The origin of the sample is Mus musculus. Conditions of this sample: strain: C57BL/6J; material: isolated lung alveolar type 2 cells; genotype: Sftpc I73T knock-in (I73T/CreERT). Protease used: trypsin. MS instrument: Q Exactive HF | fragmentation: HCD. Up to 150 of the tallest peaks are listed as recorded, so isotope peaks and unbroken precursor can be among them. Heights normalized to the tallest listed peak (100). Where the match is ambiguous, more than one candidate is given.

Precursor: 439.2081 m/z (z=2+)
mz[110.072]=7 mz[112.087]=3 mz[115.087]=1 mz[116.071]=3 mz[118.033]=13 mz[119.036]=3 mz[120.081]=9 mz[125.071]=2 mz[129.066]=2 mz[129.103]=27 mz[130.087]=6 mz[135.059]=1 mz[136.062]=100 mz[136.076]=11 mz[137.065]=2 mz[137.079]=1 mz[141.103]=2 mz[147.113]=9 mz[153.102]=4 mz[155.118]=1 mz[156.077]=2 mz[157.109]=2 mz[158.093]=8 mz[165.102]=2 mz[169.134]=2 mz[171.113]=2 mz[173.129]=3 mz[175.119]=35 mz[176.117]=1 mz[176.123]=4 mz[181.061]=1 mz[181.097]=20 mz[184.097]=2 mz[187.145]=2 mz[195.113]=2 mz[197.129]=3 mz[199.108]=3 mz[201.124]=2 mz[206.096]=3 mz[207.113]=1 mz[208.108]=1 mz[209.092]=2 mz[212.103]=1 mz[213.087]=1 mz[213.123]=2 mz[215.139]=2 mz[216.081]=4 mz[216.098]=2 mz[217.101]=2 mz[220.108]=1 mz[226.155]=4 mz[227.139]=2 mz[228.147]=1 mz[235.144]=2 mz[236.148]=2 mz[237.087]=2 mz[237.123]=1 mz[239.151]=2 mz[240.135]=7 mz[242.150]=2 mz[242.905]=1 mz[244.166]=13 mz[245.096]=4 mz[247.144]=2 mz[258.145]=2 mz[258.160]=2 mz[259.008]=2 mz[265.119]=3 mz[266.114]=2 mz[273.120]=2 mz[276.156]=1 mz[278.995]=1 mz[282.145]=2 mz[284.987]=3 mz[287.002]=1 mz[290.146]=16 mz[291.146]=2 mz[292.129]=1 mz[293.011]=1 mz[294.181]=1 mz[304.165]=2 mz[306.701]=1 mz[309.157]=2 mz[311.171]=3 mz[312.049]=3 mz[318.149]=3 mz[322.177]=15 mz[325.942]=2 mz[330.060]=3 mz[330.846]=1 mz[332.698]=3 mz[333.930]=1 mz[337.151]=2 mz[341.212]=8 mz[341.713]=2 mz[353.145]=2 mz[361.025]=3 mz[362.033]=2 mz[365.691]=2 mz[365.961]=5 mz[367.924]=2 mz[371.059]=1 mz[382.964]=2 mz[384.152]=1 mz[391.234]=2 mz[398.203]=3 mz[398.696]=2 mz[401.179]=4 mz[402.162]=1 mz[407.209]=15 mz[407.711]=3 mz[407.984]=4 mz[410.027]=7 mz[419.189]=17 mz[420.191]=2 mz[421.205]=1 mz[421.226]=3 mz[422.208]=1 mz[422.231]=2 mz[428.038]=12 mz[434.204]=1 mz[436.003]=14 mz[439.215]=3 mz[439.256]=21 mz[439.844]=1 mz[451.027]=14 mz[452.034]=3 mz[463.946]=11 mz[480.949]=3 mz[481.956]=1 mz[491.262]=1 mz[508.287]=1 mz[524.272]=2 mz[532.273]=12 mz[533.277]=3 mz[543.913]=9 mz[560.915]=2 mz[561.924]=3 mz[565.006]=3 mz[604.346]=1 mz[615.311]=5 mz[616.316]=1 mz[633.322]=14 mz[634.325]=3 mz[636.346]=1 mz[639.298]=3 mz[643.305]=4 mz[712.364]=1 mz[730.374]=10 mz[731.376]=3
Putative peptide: M[Oxidation]PTLEDR
Match confidence: 99%
Elemental formula: C35H60N10O14S
Calculated mass: 876.4011 Da
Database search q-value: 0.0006
Species: Mus musculus
Neutral mass: 876.402 Da
Interpreted peaks:
112.087  immonium R-NH3
157.109  y1-H2O
158.093  y1-NH3
175.119  y1
176.123  y1 isotope
181.097  b2-CH4SO
245.096  b2
273.120  y2-NH3
282.145  b3-CH4SO
290.146  y2
291.146  y2 isotope
318.149  a3
365.691  y6++
401.179  y3-H2O
402.162  y3-NH3
407.209  prec-CH4SO++
407.711  prec-CH4SO++ isotope
419.189  y3
420.191  y3 isotope
524.272  b5-CH4SO
532.273  y4
533.277  y4 isotope
615.311  y5-H2O
616.316  y5-H2O isotope
633.322  y5
634.325  y5 isotope
639.298  b6-CH4SO
712.364  y6-H2O
730.374  y6
731.376  y6 isotope